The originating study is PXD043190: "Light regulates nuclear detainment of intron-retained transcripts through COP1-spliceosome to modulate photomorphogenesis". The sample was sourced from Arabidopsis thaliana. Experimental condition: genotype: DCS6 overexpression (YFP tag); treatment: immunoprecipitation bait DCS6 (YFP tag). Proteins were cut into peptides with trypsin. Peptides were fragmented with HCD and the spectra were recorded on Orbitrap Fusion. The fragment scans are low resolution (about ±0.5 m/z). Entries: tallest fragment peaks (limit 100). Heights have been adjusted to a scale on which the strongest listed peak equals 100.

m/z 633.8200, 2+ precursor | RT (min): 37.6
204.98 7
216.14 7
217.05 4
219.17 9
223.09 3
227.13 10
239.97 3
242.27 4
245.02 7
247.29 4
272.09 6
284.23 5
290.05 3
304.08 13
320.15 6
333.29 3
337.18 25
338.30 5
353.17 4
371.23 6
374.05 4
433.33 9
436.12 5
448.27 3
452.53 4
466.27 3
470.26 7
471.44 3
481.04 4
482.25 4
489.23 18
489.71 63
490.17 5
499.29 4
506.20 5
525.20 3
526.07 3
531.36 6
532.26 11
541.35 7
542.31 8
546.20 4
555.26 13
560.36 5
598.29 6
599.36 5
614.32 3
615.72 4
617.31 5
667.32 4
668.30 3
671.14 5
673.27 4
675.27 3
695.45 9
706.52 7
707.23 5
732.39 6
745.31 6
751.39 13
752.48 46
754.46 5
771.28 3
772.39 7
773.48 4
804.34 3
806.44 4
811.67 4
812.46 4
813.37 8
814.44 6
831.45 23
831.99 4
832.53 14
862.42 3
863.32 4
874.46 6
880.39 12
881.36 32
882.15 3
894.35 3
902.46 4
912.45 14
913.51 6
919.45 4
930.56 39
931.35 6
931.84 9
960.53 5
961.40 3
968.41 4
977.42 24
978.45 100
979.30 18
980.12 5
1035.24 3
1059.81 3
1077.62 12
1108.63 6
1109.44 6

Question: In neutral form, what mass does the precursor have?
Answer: Neutral mass: 1265.625 Da; formula: (m/z − 1.00728) × 2.

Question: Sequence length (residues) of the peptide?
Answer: 13 amino acid residues.

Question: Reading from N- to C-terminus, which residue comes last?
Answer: It is asparagine (N).

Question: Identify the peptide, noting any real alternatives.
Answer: SASSKPSSVVFGN
Probability correct: 99%
Other contenders: -

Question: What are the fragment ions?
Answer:
| m/z | ion |
|---|---|
| 320.15 | y3-17 |
| 333.29 | b4 |
| 337.18 | y3 |
| 433.33 | a5 |
| 436.12 | y4 |
| 541.35 | b6-17 |
| 555.26 | y11^2 |
| 732.39 | b8 |
| 806.44 | y8 |
| 813.37 | b9-18 |
| 831.45 | b9 |
| 912.45 | b10-18 |
| 930.56 | b10 |
| 1077.62 | b11 |
| 1108.63 | y11 |

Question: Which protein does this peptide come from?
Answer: Aspartyl protease family protein 2 (APF2, Q9LNJ3), residues 296 to 308; number of other genes with the same peptide: 4.